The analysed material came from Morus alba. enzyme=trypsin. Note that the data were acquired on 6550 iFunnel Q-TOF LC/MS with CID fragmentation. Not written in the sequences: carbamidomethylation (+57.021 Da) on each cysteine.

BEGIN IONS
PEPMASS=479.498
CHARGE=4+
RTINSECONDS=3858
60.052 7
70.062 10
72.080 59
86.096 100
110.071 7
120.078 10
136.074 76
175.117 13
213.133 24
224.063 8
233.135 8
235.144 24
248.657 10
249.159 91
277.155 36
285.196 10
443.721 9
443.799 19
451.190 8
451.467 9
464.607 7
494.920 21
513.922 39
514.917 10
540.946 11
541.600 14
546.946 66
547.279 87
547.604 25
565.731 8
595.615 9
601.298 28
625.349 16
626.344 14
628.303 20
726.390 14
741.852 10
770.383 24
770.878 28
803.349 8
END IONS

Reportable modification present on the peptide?
No, none.

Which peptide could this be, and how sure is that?
  LYVGNLHFNMTEAHLR	99%

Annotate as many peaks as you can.
y1	175.12
y3++	213.13
y4++	248.66
y5	625.35
y6	726.39
y10++	628.30
y12+++	494.92
y13++	770.38
y13+++	513.92
y14+++	546.95
y15+++	601.30
b2	277.16
b5	547.28
a2	249.16
V immonium	72.08
L/I immonium	86.10
H immonium	110.07
Y immonium	136.07
y13++ M+1	770.88

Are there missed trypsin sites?
Missed sites: 0.